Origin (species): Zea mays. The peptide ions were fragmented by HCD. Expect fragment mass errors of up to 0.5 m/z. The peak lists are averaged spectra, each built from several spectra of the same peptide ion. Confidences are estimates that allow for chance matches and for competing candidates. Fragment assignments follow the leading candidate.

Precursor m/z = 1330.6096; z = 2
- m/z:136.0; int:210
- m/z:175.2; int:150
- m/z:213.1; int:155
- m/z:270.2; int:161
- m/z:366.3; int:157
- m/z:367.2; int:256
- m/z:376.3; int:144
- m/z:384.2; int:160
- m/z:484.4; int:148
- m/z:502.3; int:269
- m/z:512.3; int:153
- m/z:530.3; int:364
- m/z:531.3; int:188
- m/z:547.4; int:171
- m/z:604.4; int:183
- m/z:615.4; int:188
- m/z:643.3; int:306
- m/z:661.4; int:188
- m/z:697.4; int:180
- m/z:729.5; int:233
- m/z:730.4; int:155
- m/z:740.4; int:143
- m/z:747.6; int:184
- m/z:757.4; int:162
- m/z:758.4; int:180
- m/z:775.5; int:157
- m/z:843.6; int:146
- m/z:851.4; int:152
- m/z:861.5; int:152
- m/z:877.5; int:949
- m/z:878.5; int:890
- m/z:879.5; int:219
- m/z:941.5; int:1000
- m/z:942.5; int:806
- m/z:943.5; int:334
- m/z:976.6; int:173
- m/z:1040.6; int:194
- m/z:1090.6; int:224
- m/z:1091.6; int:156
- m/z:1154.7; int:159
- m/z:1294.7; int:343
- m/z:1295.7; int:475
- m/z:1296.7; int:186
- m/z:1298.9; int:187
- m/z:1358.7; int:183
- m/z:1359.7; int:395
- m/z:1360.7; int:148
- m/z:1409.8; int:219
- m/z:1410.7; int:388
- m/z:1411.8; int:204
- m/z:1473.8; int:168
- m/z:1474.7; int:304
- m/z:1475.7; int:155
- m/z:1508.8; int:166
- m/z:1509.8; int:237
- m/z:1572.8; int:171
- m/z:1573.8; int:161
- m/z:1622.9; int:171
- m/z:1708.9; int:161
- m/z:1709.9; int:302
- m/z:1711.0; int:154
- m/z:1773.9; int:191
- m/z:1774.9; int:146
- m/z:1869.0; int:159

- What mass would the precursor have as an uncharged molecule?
  Mass (neutral) 2659.205 Da, computed as (m/z − 1.00728) × 2.

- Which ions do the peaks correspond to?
  y1 +R at 175.2, y5 at 697.4, y7 +PM(ox) at 941.5, y8 +V at 1040.6, y9 +N at 1154.7, y11 +GF at 1358.7, y12 +D at 1473.8, y13 +V at 1572.8, y14^2+ +L at 843.6, b4 at 384.2, b5 +Y at 547.4, b7 +ID at 775.5, b13 at 1359.7, y16-17 at 1869.0, b4-18 at 366.3, b4-17 at 367.2, b5-17 at 530.3, b6-17 at 643.3, b7-18 at 757.4, b7-17 at 758.4, a7 at 747.6, Y immonium at 136.0, b13 iso1 at 1360.7, y13 iso1 at 1573.8

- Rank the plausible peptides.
  NGPDYIDISLVDGFNVPM(ox)SFQC(cam)R
Match confidence: 99%

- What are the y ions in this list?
  y1, y5, y7, y8, y9, y11, y12, y13 and y14.

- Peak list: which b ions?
  b4, b5, b7 and b13.